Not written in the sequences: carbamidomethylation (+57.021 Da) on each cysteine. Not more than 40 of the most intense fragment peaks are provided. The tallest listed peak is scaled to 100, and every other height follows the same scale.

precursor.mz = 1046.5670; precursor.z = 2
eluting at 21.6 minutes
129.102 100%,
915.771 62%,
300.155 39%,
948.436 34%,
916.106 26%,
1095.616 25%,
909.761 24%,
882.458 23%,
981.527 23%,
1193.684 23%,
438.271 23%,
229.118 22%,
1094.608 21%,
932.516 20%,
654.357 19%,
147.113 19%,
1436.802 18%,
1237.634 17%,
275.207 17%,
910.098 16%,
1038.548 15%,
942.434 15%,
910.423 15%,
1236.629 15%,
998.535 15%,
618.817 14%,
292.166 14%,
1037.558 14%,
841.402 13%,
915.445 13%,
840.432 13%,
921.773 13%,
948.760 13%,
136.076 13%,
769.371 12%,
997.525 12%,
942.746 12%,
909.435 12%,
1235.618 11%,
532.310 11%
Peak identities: 147.113 -> y1 | 275.207 -> y2 | 438.271 -> y3 | 769.371 -> y6 | 882.458 -> y7 | 981.527 -> y8 | 1094.608 -> y9 | 1193.684 -> y10 | 1436.802 -> y12 | 932.516 -> y16++ | 229.118 -> b2 | 300.155 -> b3 | 129.102 -> y1-H2O | 1037.558 -> precursor-H2O++ | 136.076 -> imm. Y | 1095.616 -> y9 isotope
Top candidate: IDALNEN[Deamidated]KVLVLDTDYKK 0.55; else IDALNENKVLVLDTDYKK isolated at M+1 0.30
Protein: Beta-lactoglobulin (LGB, P02754) | Protein positions: 100-117 | Measured neutral mass: 2091.119 Da

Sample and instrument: Organism(s): Homo sapiens. Experimental condition: material: ancient tooth. Protein cleavage by trypsin. Instrument: Orbitrap Exploris 480.